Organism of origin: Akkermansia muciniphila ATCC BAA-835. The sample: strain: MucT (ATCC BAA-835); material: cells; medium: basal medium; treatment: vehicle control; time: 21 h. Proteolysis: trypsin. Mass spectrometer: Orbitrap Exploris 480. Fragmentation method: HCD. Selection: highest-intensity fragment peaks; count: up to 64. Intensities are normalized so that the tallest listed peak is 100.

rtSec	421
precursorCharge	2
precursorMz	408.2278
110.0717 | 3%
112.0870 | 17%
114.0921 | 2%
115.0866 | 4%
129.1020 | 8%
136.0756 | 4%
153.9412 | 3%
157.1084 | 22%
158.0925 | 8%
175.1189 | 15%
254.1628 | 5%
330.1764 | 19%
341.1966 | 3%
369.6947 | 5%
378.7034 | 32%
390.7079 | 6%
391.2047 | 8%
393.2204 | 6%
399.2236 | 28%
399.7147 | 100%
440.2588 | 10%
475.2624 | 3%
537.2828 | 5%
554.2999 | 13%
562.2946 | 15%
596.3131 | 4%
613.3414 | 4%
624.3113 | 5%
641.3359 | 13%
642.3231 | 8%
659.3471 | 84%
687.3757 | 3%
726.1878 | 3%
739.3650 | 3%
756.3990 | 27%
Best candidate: RPSVNSR
Probability correct: 99%
Formula: C32H58N14O11; Error: +0.1 ppm; Share of listed intensity explained: 76%; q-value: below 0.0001; Protein: Tetratricopeptide TPR_2 repeat protein (Amuc_1716, B2UMH8); Precursor neutral mass: 814.441 Da; Order not fixed by the main ion series: none
Peak assignments: 399.7147 (p-NH3++), 659.3471 (y6), 399.2236 (p-H2O++), 157.1084 (y1-H2O), 330.1764 (y6++), 112.0870 (R-NH3 immonium), 175.1189 (y1), 562.2946 (y5), 554.2999 (b5), 641.3359 (b6), 440.2588 (b4), 158.0925 (y1-NH3), 642.3231 (y6-NH3), 624.3113 (b6-NH3), 537.2828 (b5-NH3), 254.1628 (b2), 613.3414 (a6), 475.2624 (y4), 341.1966 (b3)